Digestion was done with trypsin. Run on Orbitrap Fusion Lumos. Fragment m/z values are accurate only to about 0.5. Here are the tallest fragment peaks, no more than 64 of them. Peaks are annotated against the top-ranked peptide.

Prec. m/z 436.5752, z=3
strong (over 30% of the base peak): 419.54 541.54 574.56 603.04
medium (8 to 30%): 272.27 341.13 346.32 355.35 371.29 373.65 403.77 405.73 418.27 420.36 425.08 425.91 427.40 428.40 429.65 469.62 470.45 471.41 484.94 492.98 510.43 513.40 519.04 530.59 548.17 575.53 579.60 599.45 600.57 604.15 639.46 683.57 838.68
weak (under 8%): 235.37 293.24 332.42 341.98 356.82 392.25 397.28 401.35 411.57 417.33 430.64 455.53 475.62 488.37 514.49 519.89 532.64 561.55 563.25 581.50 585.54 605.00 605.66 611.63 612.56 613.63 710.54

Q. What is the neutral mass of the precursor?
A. 1306.704 Da [(m/z − 1.00728) × 3].

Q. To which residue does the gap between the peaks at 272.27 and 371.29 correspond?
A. The gap amounts to 99.02; the matching residue is valine (V) at residue mass 99.07.

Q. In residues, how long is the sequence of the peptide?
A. 11 residues long.

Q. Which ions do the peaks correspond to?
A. 272.27: y2, 355.35: b6^2+, 371.29: y3, 373.65: y6^2+, 417.33: y7^2+, 419.54: b7^2+, 469.62: b8^2+, 470.45: y4, 471.41: y4 iso1, 519.04: b9^2+, 599.45: y5, 600.57: y5 iso1, 838.68: b7

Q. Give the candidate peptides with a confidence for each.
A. KFAQSFEVVPR
Confidence: secure

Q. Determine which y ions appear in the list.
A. y2, y3, y4, y5, y6 and y7.

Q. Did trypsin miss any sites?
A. Missed cleavages: 1; C-terminal to K1.

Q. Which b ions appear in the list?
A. b6, b7, b8 and b9.

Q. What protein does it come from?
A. CCT-theta (SELMODRAFT_143104, D8R0W3), residues 442 to 452; the same sequence is also encoded elsewhere (other genes: 1).